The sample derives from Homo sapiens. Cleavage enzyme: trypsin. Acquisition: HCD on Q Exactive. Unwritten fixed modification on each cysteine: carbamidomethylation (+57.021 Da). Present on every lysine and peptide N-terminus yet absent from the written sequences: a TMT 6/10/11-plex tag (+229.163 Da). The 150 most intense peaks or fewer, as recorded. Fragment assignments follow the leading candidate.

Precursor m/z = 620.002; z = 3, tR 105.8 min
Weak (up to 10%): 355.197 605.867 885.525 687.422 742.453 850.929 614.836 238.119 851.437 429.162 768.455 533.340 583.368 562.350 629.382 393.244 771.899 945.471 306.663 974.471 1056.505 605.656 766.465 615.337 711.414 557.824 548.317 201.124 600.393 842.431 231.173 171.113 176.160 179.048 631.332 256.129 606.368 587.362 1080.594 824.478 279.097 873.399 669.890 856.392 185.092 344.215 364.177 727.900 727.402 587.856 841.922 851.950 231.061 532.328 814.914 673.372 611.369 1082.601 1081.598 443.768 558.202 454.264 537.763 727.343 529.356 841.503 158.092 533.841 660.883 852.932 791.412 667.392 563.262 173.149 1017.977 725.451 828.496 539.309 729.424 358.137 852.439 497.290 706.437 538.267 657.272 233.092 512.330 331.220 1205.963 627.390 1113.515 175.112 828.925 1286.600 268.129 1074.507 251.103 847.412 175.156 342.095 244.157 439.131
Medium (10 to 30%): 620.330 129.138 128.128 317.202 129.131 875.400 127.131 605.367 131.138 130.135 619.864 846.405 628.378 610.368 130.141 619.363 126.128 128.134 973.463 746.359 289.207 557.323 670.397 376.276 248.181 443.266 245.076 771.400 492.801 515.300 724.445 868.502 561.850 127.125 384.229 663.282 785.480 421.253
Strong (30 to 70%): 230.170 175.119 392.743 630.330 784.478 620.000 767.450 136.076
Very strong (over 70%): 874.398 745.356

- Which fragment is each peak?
  - 175.119: y1 +R
- 331.220: y2 +R
- 529.356: y4 +VV
- 600.393: y5 +A
- 687.422: y6 +S
- 344.215: y6^2
- 784.478: y7 +P
- 392.743: y7^2
- 885.525: y8 +T
- 443.266: y8^2
- 492.801: y9^2 +V
- 557.323: y10^2 +E
- 614.836: y11^2 +D
- 771.400: y14^2 +PTD
- 317.202: b1 +S
- 515.300: b3 +PT
- 630.330: b4 +D
- 745.356: b5 +D
- 874.398: b6 +E
- 973.463: b7 +V
- 1074.507: b8 +T
- 158.092: y1-NH3
- 512.330: y4-NH3
- 583.368: y5-NH3
- 670.397: y6-NH3
- 766.465: y7-H2O
- 767.450: y7-NH3
- 384.229: y7-NH3^2
- 868.502: y8-NH3
- 548.317: y10-H2O^2
- 497.290: b3-H2O
- 727.343: b5-H2O
- 856.392: b6-H2O
- 1056.505: b8-H2O
- 289.207: a1
- 846.405: a6
- 945.471: a7
- 620.000: precursor^3
- 171.113: AV internal
- 185.092: PS internal
- 201.124: VT internal
- 231.061: DD internal
- 238.119: PSA-H2O internal
- 245.076: DE internal
- 256.129: PSA internal
- 355.197: PSAV internal
- 429.162: PTDD internal
- 454.264: PSAVV internal
- 558.202: PTDDE internal
- 610.368: PSAVVR internal
- 657.272: PTDDEV internal
- 230.170: cleaved tag
- 126.128: reporter
- 127.125: reporter
- 127.131: reporter
- 128.128: reporter
- 128.134: reporter
- 129.131: reporter
- 129.138: reporter
- 130.135: reporter
- 130.141: reporter
- 131.138: reporter
- 231.173: cleaved tag+i
- 393.244: y7^2+i
- 443.768: y8^2+i
- 557.824: y10^2+i
- 611.369: PSAVVR internal+i
- 615.337: y11^2+i
- 620.330: precursor^3+i
- 631.332: b4+i
- 746.359: b5+i
- 768.455: y7-NH3+i
- 771.899: y14^2+i
- 785.480: y7+i
- 847.412: a6+i
- 875.400: b6+i
- 974.471: b7+i

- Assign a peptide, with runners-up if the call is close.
  SPTDDEVTPSAVVRR
ID confidence: near certain
Alternatives: nothing close

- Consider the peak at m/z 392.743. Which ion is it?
  Ion y7^2 is the peak at m/z 392.743: the last 7 residues (PSAVVRR), charge 2+.

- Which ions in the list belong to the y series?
  y1, y2, y4, y5, y6, y7, y8, y9, y10, y11 and y14.